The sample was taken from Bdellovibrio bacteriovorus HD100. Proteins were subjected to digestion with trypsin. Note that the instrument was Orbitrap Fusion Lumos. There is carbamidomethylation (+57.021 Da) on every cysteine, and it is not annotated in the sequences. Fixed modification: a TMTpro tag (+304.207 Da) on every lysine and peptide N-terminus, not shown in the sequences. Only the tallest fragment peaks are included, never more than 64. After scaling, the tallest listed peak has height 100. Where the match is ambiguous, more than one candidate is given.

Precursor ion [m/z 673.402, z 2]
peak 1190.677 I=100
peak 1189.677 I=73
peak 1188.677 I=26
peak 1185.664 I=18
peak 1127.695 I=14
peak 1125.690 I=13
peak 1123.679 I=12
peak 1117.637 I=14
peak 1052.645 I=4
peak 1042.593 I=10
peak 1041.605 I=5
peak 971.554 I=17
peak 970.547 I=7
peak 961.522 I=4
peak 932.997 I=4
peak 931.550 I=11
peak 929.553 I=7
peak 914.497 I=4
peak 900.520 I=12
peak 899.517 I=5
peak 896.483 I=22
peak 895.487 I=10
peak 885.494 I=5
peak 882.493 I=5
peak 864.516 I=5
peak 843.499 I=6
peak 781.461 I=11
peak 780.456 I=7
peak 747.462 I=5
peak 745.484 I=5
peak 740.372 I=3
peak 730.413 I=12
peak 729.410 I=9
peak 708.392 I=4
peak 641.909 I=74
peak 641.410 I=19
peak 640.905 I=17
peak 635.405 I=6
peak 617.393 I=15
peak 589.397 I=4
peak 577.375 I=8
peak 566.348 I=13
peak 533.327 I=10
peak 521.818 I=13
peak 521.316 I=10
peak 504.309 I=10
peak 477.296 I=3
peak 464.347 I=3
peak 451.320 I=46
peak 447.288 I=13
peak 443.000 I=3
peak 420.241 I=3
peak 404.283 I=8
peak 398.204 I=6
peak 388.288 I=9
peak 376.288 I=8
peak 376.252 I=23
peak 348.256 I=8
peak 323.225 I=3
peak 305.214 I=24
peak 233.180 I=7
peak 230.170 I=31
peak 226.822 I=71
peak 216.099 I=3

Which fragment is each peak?
451.320 = y1; 305.214 = intact tag; 376.252 = b1; 617.393 = b4; 447.288 = b2; 566.348 = y2; 504.309 = b3; 895.487 = b6; 729.410 = y3; 348.256 = a1; 970.547 = y6; 780.456 = b5; 899.517 = y5; 882.493 = y5-NH3; 589.397 = a4

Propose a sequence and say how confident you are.
AAGLYDK, 0.99

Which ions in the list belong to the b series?
b1, b2, b3, b4, b5 and b6.

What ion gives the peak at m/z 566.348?
That peak, m/z 566.348, is y2: the last 2 residues (DK), charge 1+.

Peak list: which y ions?
y1, y2, y3, y5 and y6.